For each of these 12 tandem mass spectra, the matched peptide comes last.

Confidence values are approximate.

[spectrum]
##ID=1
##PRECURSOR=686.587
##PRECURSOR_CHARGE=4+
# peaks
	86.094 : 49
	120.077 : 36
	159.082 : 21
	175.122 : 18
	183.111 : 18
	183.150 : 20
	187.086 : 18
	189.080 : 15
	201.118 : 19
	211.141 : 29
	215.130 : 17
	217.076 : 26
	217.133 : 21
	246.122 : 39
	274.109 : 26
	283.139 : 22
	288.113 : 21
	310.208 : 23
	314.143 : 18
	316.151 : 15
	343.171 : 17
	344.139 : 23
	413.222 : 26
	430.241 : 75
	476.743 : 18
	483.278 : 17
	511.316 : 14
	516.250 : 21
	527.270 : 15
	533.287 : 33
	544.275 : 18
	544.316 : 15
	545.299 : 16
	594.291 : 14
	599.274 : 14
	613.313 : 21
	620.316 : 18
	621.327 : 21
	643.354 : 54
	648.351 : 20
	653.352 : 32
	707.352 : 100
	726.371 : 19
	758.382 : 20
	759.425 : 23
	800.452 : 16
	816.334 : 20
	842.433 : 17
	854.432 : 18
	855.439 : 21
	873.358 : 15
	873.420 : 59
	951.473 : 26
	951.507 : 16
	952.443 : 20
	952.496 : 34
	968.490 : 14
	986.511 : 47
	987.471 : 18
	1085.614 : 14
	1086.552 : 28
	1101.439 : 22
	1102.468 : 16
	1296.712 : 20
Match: SEASEWEPNAISFPLVLDDVNPSAR - probable
Mods: none | Formula: C121H183N31O42 | Species: Homo sapiens | Observed mass: 2742.319 Da
Marked peaks: 86.094 = immonium L/I | 175.122 = y1 | 283.139 = PNA internal | 413.222 = y4-NH3 | 430.241 = y4 | 544.275 = y5 | 643.354 = y6 | 648.351 = y12++ | 653.352 = PLVLDD internal | 758.382 = y7 | 873.420 = y8 | 968.490 = y9-H2O | 1101.439 = b10

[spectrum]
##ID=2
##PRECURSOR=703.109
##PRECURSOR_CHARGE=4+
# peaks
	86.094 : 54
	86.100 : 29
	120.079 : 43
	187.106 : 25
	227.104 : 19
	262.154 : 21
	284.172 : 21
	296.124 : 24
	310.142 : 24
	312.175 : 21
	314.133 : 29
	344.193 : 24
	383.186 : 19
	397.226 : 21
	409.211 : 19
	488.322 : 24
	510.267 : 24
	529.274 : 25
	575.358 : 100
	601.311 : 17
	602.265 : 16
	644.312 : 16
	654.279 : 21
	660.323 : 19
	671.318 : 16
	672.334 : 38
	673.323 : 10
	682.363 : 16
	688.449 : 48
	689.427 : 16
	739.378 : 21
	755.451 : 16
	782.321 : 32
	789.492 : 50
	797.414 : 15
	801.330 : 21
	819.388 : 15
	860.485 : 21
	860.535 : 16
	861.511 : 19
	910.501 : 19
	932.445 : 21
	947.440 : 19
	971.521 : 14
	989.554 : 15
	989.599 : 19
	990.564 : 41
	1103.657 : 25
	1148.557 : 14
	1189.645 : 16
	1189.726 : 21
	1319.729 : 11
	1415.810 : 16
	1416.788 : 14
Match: ESISGGGTEISQFTPESIEATLSILSR - probable
Mods: none | Formula: C120H197N31O46 | Species: Homo sapiens | Observed mass: 2808.407 Da
Marked peaks: 86.094 = immonium L/I | 120.079 = immonium F | 262.154 = y2 | 488.322 = y4 | 575.358 = y5 | 671.318 = b8-H2O | 688.449 = y6 | 789.492 = y7 | 860.535 = y8 | 989.554 = y9 | 1415.810 = y13

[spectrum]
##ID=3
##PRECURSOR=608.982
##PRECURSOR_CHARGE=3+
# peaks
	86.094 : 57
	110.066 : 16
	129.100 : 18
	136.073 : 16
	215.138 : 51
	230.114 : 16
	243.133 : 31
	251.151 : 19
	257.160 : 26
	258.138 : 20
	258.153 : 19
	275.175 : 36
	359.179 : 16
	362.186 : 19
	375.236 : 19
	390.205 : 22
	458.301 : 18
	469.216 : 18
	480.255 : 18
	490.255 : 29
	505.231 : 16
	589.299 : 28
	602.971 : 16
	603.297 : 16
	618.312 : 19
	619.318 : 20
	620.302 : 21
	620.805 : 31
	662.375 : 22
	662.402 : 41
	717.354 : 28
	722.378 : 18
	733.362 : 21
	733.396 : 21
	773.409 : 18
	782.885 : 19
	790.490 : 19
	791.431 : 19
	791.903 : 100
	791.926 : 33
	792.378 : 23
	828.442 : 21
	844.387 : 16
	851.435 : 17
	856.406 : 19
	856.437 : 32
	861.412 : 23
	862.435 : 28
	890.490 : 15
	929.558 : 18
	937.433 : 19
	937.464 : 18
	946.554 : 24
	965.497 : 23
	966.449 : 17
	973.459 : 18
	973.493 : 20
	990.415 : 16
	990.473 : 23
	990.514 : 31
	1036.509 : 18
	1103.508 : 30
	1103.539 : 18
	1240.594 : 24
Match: LETQLHLEQDLDDQK - confident
Mods: none | Formula: C77H125N21O30 | Species: Homo sapiens | Observed mass: 1823.924 Da
Marked peaks: 86.094 = immonium L/I | 215.138 = a2 | 243.133 = b2 | 275.175 = y2 | 390.205 = y3 | 505.231 = y4 | 602.971 = precursor-H2O+++ | 603.297 = precursor-NH3+++ | 618.312 = y5 | 620.805 = y10++ | 722.378 = b6 | 782.885 = y13-H2O++ | 791.903 = y13++ | 844.387 = y7-NH3 | 856.406 = y14++ | 861.412 = y7 | 1103.508 = y9 | 1240.594 = y10

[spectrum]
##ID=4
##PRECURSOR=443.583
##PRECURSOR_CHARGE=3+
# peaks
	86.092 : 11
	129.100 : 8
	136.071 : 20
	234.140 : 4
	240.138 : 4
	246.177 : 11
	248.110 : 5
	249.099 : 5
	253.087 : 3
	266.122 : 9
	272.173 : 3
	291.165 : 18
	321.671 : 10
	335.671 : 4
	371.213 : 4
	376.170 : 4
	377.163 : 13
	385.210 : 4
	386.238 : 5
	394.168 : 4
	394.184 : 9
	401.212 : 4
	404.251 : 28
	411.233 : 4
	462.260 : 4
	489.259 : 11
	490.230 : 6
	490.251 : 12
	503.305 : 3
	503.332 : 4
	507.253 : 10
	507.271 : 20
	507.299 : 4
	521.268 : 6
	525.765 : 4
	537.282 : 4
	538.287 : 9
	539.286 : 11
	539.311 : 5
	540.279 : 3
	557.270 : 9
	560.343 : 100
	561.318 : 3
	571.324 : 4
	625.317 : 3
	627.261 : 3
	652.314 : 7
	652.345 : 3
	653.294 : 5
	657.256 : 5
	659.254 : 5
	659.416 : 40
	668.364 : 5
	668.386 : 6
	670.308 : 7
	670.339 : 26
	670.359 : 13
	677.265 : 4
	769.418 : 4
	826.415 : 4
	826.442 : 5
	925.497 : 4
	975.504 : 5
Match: QHQLYVGVLGSK - confident
Mods: none | Formula: C60H97N17O17 | Species: Homo sapiens | Observed mass: 1327.727 Da
Marked peaks: 248.110 = b2-H2O | 249.099 = b2-NH3 | 266.122 = b2 | 291.165 = y3 | 335.671 = b5++ | 376.170 = b3-H2O | 377.163 = b3-NH3 | 385.210 = b6++ | 386.238 = y4-H2O | 394.184 = b3 | 404.251 = y4 | 489.259 = b4-H2O | 490.251 = b4-NH3 | 507.271 = b4 | 539.286 = b10-H2O++ | 560.343 = y6 | 652.314 = b5-H2O | 653.294 = b5-NH3 | 659.416 = y7 | 670.339 = b5 | 769.418 = b6 | 826.415 = b7 | 925.497 = b8

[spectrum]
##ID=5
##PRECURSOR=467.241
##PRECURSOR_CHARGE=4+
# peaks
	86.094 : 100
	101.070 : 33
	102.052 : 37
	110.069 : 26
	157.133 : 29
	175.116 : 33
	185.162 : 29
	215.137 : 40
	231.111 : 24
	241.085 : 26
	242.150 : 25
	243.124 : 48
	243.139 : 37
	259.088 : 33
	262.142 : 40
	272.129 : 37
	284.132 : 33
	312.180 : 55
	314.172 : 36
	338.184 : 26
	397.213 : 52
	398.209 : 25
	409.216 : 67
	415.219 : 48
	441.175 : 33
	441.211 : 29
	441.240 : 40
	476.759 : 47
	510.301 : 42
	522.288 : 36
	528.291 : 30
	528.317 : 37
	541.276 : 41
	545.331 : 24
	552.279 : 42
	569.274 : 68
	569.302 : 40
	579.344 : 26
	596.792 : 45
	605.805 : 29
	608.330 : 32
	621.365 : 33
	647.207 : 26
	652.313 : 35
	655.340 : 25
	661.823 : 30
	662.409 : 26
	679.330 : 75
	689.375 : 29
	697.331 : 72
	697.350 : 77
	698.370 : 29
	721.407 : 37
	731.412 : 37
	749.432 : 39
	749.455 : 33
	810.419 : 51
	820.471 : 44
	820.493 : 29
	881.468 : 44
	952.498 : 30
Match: LEATLQEEAAIQQEHR - confident
Mods: none | Formula: C78H128N24O29 | Species: Homo sapiens | Observed mass: 1864.935 Da
Marked peaks: 86.094 = immonium L/I | 101.070 = immonium Q | 110.069 = immonium H | 175.116 = y1 | 215.137 = a2 | 242.150 = LQ internal | 243.139 = b2 | 312.180 = y2 | 314.172 = b3 | 397.213 = b4-H2O | 415.219 = b4 | 441.240 = y7++ | 476.759 = y8++ | 510.301 = b5-H2O | 541.276 = y9++ | 569.274 = y4 | 596.792 = y10-H2O++ | 605.805 = y10++ | 679.330 = y5-H2O | 697.331 = y5 | 810.419 = y6 | 881.468 = y7 | 952.498 = y8

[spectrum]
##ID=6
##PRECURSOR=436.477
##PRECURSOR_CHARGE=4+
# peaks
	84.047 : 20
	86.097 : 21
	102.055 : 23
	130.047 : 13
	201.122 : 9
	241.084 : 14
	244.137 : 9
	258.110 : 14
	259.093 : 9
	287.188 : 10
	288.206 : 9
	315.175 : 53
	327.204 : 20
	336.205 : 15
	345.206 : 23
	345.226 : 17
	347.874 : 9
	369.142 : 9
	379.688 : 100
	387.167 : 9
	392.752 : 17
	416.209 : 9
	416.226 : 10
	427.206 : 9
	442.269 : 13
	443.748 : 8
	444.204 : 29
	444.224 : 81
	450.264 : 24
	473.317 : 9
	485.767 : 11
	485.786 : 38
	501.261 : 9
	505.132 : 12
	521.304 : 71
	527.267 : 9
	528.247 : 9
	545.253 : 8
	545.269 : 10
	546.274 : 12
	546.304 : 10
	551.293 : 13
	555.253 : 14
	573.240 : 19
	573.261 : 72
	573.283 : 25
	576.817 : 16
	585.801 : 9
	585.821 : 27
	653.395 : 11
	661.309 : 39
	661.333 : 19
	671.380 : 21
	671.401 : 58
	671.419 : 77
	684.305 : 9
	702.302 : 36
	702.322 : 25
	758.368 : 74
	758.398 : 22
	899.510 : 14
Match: RSAEEEAADLPTKPTK - confident
Mods: none | Formula: C73H123N21O28 | Species: Homo sapiens | Observed mass: 1741.879 Da
Marked peaks: 86.097 = immonium L/I | 102.055 = immonium E | 244.137 = b2 | 258.110 = AAD internal | 259.093 = EE internal | 287.188 = a3 | 315.175 = b3 | 327.204 = y3-H2O | 336.205 = y6++ | 347.874 = y10+++ | 392.752 = y7++ | 416.226 = a4 | 444.224 = b4 | 450.264 = y8++ | 473.317 = y4 | 485.786 = y9++ | 521.304 = y10++ | 545.269 = a5 | 555.253 = b5-H2O | 573.261 = b5 | 576.817 = y11-H2O++ | 585.821 = y11++ | 653.395 = y6-H2O | 671.401 = y6 | 684.305 = b6-H2O | 702.302 = b6 | 899.510 = y8

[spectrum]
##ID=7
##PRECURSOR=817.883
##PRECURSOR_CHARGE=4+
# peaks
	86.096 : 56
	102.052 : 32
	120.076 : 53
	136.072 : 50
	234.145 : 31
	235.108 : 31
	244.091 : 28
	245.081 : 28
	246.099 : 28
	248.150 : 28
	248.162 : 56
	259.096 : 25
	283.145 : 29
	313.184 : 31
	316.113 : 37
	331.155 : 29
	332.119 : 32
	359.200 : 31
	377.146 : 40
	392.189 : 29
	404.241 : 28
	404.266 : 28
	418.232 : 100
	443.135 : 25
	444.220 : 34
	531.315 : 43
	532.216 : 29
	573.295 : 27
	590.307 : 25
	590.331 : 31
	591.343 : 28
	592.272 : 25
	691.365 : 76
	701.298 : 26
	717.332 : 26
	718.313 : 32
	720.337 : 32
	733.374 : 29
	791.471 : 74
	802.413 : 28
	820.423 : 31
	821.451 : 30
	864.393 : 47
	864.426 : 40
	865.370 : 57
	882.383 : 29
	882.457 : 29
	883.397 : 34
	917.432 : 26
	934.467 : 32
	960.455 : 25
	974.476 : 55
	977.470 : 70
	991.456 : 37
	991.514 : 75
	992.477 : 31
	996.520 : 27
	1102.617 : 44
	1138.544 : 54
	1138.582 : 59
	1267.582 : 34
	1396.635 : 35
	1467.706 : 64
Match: SGTIFDNFLITNDEAYAEEFGNETWGVTK - probable
Mods: none | Formula: C147H210N34O51 | Species: Homo sapiens | Observed mass: 3267.503 Da
Marked peaks: 86.096 = immonium L/I | 248.162 = y2 | 316.113 = DEA internal | 377.146 = FDN internal | 444.220 = TWGV internal | 573.295 = y5-NH3 | 590.331 = y5 | 691.365 = y6 | 717.332 = b7-H2O | 718.313 = b7-NH3 | 802.413 = y7-H2O | 820.423 = y7 | 864.393 = b8-H2O | 865.370 = b8-NH3 | 882.383 = b8 | 917.432 = y8-NH3 | 934.467 = y8 | 974.476 = y9-NH3 | 977.470 = b9-H2O | 1138.544 = y10 | 1267.582 = y11 | 1396.635 = y12

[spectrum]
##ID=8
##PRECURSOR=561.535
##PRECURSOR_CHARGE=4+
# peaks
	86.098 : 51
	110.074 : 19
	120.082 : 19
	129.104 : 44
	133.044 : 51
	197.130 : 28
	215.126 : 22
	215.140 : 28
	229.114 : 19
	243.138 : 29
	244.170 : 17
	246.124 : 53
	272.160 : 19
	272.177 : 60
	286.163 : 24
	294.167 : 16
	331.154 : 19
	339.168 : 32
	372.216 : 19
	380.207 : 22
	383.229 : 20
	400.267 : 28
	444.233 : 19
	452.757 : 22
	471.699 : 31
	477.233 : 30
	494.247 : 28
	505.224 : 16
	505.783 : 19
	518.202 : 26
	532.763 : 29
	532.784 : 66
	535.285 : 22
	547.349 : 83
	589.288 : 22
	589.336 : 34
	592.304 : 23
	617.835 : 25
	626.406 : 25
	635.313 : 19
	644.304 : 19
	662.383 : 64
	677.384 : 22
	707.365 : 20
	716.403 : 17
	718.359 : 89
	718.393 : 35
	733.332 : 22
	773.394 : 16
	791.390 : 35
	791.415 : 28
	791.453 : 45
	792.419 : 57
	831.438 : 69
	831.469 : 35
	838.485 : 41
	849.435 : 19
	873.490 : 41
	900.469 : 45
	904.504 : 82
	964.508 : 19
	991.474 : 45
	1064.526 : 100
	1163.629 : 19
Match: ELNLHELC[+57.0215]AVC[+57.0215]LEDFKPR - probable
Mods: carbamidomethylation on C8 and carbamidomethylation on C11 | Formula: C97H155N27O30S2 | Species: Homo sapiens | Observed mass: 2242.111 Da
Marked peaks: 86.098 = immonium L/I | 110.074 = immonium H | 120.082 = immonium F | 133.044 = immonium C(cam) | 215.140 = a2 | 243.138 = b2 | 272.177 = y2 | 339.168 = b3-H2O | 400.267 = y3 | 444.233 = y7-NH3++ | 452.757 = y7++ | 532.763 = y8++ | 547.349 = y4 | 718.359 = b6-H2O | 773.394 = y6-H2O | 791.390 = b13++ | 791.415 = y6 | 831.438 = b7-H2O | 849.435 = b7 | 904.504 = y7 | 991.474 = b8-H2O | 1064.526 = y8

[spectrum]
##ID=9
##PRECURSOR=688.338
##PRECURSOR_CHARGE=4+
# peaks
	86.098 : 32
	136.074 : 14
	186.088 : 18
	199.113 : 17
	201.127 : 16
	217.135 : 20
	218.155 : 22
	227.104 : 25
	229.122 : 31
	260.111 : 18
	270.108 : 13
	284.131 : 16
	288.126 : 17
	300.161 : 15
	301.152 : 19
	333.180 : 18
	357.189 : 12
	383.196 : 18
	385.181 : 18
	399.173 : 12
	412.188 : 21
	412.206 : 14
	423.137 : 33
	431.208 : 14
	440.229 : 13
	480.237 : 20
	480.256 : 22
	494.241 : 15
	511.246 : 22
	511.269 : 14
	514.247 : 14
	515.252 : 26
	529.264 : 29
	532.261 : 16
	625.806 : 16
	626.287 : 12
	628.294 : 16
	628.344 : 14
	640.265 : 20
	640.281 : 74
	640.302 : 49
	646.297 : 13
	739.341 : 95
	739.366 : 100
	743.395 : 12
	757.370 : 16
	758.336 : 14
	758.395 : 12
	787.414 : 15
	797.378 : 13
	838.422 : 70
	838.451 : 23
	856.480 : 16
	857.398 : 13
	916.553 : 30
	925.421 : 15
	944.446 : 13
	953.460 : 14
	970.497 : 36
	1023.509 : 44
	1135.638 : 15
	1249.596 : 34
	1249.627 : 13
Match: IDATQVEVNPFGETPEGQVVC[+57.0215]FDAK - probable
Mods: carbamidomethylation on C21 | Formula: C120H184N30O42S | Species: Homo sapiens | Observed mass: 2749.323 Da
Marked peaks: 86.098 = immonium L/I | 186.088 = GQ internal | 201.127 = a2 | 218.155 = y2 | 227.104 = PE internal | 229.122 = b2 | 300.161 = b3 | 301.152 = ATQ internal | 333.180 = y3 | 383.196 = b4-H2O | 412.188 = PEGQ internal | 423.137 = C[+57.0215]FD internal | 480.237 = y4 | 511.246 = b5-H2O | 529.264 = b5 | 628.344 = b6 | 640.281 = y5 | 739.341 = y6 | 739.366 = b7-H2O | 757.370 = b7 | 838.422 = y7 | 838.451 = b8-H2O | 953.460 = b9-NH3 | 970.497 = b9 | 1023.509 = y9 | 1249.596 = y11

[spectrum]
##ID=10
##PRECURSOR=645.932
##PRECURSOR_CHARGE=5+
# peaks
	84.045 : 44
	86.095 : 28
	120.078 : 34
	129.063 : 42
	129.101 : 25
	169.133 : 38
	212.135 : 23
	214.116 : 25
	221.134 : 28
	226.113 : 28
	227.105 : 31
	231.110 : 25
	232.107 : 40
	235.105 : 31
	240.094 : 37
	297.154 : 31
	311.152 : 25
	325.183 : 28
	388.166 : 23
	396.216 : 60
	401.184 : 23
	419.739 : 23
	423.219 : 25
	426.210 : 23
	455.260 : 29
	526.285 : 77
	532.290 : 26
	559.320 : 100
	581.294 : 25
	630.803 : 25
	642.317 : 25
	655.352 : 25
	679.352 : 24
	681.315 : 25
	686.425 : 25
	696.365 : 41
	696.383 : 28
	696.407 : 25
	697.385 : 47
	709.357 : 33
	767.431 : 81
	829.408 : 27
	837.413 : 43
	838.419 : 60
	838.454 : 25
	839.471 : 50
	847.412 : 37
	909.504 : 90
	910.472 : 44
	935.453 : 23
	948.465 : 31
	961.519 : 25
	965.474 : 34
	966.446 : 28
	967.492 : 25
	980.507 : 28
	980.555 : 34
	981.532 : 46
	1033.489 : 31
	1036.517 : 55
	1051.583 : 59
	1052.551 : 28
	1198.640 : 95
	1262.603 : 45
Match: AGAPVPEPPKEEQQQALEQFAAAAAHSTPVR - probable
Mods: none | Formula: C141H221N41O46 | Species: Homo sapiens | Observed mass: 3224.624 Da
Marked peaks: 84.045 = immonium E-H2O | 86.095 = immonium L/I | 120.078 = immonium F | 297.154 = b4 | 396.216 = b5 | 455.260 = y4-NH3 | 526.285 = y11++ | 559.320 = y5 | 581.294 = PPKEE internal | 642.317 = precursor-H2O^5 | 679.352 = y6-NH3 | 696.383 = y6 | 829.408 = b16++ | 838.454 = y8 | 909.504 = y9 | 1051.583 = y11 | 1198.640 = y12

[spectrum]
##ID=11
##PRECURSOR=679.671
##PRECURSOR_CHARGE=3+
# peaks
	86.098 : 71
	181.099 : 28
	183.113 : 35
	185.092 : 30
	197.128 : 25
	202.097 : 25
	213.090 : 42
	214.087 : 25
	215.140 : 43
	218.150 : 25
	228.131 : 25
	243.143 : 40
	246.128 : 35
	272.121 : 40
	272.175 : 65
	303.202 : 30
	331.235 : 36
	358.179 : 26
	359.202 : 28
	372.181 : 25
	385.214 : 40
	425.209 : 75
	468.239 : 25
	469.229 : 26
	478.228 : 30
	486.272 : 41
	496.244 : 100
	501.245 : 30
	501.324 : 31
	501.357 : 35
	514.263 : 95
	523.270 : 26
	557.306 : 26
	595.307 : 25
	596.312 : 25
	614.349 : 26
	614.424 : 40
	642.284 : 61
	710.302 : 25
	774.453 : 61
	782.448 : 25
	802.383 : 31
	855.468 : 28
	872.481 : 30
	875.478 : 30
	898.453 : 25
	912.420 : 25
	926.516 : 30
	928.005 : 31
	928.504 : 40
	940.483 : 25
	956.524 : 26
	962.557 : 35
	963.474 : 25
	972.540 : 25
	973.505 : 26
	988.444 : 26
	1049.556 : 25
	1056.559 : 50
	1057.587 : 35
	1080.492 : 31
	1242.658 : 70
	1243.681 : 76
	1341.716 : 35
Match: QVIC[+57.0215]LSGDDSSTC[+57.0215]IGILAK - probable
Mods: carbamidomethylation on C4 and carbamidomethylation on C13 | Formula: C84H145N23O31S2 | Species: Homo sapiens | Observed mass: 2035.991 Da
Marked peaks: 86.098 = immonium L/I | 218.150 = y2 | 228.131 = b2 | 331.235 = y3 | 501.245 = b4 | 596.312 = b5-H2O | 614.424 = y6 | 774.453 = y7 | 988.444 = b9 | 1049.556 = y10

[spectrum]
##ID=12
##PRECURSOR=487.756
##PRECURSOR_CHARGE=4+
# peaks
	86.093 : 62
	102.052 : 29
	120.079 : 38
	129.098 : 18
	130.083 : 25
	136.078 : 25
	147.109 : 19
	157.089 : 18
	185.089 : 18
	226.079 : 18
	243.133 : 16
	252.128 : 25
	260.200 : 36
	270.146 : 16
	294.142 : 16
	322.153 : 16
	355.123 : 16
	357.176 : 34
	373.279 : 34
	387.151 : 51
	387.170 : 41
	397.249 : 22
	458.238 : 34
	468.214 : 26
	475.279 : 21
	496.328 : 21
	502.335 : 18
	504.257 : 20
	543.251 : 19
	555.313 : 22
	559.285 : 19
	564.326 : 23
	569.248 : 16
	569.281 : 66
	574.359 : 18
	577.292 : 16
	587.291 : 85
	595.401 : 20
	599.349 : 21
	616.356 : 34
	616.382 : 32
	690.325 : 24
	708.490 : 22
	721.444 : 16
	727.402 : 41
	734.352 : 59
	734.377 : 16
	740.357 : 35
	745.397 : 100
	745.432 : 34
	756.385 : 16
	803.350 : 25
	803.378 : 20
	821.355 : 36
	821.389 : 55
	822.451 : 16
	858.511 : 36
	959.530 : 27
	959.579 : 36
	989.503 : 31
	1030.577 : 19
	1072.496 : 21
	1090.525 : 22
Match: DRDVTFSPATIENELIK - confident
Mods: none | Formula: C85H138N22O30 | Species: Homo sapiens | Observed mass: 1946.995 Da
Marked peaks: 120.079 = immonium F | 260.200 = y2 | 270.146 = PAT internal | 294.142 = b5++ | 357.176 = IEN internal | 373.279 = y3 | 468.214 = b4-H2O | 555.313 = y10-H2O++ | 564.326 = y10++ | 599.349 = y5-NH3 | 616.356 = y5 | 727.402 = y6-H2O | 734.352 = b6 | 745.397 = y6 | 803.378 = b7-H2O | 821.389 = b7 | 959.530 = y8 | 1030.577 = y9 | 1072.496 = b10-H2O | 1090.525 = b10

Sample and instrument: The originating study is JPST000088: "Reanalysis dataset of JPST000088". Material from Homo sapiens was analysed. Raw data were re-searched with three search engines and a combined score under target-decoy FDR control. Runs are repeated analyses of the same fibroblast line, with no experimental groups. Peptides were generated by digestion with trypsin. The mass spectrometer used for acquisition was TripleTOF 5600.